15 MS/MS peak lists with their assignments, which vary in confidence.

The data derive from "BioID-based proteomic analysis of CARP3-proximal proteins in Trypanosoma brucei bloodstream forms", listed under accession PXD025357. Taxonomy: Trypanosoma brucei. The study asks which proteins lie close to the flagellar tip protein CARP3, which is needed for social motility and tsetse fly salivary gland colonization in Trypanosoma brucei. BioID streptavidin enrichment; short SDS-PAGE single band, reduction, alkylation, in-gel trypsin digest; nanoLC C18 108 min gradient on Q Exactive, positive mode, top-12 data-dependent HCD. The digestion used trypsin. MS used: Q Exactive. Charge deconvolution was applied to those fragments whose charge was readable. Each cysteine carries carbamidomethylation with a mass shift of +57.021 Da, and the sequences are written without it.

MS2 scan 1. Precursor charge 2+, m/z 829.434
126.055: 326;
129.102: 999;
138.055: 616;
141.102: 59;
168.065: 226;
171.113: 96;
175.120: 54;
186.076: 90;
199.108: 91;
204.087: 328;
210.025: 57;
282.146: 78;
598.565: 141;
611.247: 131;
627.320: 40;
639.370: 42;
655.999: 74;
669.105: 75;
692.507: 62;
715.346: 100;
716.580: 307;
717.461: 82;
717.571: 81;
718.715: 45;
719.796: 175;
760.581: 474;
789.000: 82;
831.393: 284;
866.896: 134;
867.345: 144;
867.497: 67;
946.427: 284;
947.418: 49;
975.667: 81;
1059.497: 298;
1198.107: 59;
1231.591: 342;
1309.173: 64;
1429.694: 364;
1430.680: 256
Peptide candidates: unidentified
Precursor neutral mass: 1656.853 Da

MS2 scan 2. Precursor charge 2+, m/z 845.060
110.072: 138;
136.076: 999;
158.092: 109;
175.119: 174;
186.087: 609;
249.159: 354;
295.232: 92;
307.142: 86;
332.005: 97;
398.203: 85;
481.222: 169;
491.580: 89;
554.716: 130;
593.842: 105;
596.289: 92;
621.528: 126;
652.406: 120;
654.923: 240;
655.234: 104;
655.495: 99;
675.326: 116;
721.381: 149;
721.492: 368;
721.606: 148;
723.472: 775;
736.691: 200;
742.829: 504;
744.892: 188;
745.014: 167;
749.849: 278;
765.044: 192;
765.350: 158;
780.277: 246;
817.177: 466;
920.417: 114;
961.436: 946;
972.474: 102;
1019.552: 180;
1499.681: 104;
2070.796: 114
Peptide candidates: no confident match
Precursor neutral mass: 1688.105 Da

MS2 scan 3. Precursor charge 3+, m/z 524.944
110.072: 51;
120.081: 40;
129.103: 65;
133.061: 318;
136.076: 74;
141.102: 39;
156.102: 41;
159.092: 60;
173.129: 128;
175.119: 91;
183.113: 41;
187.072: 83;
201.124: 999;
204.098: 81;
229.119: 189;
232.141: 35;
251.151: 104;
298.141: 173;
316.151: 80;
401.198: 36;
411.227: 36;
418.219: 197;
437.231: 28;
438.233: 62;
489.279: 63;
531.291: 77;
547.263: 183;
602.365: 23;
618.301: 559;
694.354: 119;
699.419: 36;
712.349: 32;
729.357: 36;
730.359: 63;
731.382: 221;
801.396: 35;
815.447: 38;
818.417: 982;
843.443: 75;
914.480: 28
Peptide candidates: no confident match
Precursor neutral mass: 1571.810 Da

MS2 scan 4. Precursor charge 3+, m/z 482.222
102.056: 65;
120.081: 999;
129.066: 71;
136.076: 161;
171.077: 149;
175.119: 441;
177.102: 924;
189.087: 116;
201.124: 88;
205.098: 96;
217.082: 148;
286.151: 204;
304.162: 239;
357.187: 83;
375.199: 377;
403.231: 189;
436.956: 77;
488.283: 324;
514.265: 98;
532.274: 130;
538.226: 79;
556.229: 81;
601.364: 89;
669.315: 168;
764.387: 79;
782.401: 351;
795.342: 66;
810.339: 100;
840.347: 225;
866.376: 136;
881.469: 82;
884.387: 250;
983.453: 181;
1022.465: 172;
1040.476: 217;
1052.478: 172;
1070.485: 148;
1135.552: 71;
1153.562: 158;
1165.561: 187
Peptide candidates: no peptide assigned
Precursor neutral mass: 1443.644 Da

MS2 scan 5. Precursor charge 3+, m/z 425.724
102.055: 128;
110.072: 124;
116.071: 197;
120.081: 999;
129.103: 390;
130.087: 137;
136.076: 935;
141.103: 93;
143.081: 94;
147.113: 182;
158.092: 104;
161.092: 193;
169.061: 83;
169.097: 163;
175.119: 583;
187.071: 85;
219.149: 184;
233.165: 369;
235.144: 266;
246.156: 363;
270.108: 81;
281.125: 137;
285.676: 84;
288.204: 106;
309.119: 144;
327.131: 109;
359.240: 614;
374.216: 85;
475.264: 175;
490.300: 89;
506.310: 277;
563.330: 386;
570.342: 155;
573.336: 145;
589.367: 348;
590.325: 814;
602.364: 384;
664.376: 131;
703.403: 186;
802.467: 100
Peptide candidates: not identified
Precursor neutral mass: 1274.150 Da

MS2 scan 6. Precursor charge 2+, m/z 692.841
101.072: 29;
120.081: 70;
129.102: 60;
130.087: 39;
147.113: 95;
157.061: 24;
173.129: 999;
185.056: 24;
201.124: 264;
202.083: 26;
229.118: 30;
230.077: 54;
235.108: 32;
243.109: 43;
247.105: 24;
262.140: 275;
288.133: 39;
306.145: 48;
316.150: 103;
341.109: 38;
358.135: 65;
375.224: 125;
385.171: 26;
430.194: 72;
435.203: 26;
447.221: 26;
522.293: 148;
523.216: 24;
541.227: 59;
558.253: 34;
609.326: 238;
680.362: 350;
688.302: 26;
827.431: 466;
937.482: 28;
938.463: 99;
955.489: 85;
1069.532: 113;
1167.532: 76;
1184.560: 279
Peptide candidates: no confident match
Precursor neutral mass: 1383.667 Da

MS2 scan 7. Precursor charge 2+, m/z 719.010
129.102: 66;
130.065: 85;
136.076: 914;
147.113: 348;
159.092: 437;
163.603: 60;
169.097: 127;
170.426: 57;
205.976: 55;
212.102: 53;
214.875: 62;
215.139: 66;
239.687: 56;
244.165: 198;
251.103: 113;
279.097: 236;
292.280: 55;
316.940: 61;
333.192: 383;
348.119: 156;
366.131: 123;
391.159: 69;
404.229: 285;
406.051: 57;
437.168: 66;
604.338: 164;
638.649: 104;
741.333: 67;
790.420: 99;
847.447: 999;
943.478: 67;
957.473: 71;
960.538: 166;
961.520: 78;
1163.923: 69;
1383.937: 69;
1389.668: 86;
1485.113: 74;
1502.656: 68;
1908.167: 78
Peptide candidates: not identified
Precursor neutral mass: 1436.005 Da

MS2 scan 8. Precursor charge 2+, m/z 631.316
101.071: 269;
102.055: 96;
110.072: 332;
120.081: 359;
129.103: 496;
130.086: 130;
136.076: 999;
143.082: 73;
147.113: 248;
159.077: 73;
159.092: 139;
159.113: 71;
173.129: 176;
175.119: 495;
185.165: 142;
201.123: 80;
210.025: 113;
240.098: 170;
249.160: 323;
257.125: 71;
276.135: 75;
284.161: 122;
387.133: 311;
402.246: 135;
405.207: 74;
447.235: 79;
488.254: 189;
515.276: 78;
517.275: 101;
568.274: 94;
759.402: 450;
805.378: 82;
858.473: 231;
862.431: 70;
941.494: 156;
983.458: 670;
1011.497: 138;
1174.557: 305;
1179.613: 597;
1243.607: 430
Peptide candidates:
  QQM[Oxidation]VELDQVR, 0.85
  anything else, 0.15
Modifications: oxidation on M3
Matched intensity: 26%
Precursor neutral mass: 1260.617 Da
Stretches of unproven order: E5-L6, Q8-V9
Peak annotations:
101.071: 269 a1;
102.055: 96 imm. E;
110.072: 332 n/a;
120.081: 359 n/a;
129.103: 496 n/a;
130.086: 130 n/a;
136.076: 999 n/a;
143.082: 73 n/a;
147.113: 248 n/a;
159.077: 73 n/a;
159.092: 139 n/a;
159.113: 71 n/a;
173.129: 176 n/a;
175.119: 495 y1;
185.165: 142 n/a;
201.123: 80 n/a;
210.025: 113 n/a;
240.098: 170 b2-NH3;
249.160: 323 n/a;
257.125: 71 b2;
276.135: 75 n/a;
284.161: 122 n/a;
387.133: 311 b3-NH3;
402.246: 135 y3;
405.207: 74 n/a;
447.235: 79 n/a;
488.254: 189 n/a;
515.276: 78 n/a;
517.275: 101 y4;
568.274: 94 b5-CH4SO;
759.402: 450 y6;
805.378: 82 n/a;
858.473: 231 y7;
862.431: 70 n/a;
941.494: 156 n/a;
983.458: 670 n/a;
1011.497: 138 n/a;
1174.557: 305 n/a;
1179.613: 597 n/a;
1243.607: 430 n/a

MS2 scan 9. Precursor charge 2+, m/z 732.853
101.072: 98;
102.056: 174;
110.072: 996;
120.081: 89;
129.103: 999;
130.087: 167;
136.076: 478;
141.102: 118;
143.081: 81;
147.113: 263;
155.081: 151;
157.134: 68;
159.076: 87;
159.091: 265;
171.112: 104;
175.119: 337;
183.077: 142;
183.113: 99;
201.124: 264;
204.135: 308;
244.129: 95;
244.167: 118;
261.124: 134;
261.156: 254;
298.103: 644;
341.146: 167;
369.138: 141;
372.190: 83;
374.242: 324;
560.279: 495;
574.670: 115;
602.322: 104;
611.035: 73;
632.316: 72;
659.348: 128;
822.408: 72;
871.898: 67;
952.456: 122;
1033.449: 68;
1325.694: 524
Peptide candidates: not identified
Precursor neutral mass: 1463.691 Da

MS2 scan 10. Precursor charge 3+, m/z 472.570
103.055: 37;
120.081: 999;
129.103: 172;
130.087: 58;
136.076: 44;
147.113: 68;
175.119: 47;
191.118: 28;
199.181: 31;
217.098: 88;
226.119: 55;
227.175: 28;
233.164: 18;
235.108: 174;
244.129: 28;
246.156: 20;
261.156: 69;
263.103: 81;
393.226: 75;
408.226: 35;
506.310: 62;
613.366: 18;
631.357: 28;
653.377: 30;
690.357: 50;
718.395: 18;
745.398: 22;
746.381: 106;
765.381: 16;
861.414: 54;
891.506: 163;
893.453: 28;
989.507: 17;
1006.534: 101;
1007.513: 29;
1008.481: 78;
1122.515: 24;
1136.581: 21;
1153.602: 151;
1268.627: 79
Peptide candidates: unidentified
Precursor neutral mass: 1414.688 Da

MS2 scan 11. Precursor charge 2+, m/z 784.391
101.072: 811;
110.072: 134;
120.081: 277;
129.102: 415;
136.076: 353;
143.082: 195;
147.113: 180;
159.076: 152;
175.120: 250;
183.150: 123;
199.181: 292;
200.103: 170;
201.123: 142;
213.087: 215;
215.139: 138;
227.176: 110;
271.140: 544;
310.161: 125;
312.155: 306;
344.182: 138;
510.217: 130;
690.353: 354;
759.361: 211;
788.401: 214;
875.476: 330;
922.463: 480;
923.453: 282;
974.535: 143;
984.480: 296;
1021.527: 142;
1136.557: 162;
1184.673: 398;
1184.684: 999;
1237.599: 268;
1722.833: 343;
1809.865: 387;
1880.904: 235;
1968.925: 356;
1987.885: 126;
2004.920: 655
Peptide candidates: unidentified
Precursor neutral mass: 1566.767 Da

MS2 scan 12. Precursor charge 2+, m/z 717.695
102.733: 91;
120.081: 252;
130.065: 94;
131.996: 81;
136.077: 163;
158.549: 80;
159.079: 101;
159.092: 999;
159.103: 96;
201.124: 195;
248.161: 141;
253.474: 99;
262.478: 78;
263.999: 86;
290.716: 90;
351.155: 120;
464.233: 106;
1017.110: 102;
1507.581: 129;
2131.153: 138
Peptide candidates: unassigned
Precursor neutral mass: 1433.375 Da

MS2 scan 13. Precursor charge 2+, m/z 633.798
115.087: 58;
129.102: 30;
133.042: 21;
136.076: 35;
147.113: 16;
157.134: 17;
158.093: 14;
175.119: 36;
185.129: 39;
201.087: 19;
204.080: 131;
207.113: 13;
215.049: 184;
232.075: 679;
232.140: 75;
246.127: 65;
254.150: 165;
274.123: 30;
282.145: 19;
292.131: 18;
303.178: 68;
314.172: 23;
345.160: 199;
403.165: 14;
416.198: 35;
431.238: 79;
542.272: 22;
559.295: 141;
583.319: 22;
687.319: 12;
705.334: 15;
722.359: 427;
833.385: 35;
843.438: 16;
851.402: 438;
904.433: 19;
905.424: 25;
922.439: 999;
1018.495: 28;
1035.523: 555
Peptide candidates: no reliable match
Precursor neutral mass: 1265.581 Da

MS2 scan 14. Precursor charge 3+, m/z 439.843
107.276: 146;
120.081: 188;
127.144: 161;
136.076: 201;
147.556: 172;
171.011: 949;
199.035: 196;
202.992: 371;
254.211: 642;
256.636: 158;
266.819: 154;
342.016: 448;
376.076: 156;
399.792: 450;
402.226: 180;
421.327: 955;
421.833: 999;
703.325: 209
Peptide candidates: unknown
Precursor neutral mass: 1316.507 Da

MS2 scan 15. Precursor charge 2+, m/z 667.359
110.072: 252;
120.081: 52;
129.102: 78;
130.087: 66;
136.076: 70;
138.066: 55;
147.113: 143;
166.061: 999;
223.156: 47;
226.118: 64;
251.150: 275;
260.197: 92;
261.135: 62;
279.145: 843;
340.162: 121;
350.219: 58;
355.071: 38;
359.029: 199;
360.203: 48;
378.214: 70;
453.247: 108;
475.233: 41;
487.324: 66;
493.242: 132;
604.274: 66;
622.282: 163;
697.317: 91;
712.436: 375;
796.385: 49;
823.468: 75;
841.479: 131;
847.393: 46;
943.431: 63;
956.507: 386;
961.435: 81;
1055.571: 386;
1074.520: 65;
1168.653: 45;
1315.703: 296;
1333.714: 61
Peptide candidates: unassigned
Precursor neutral mass: 1332.703 Da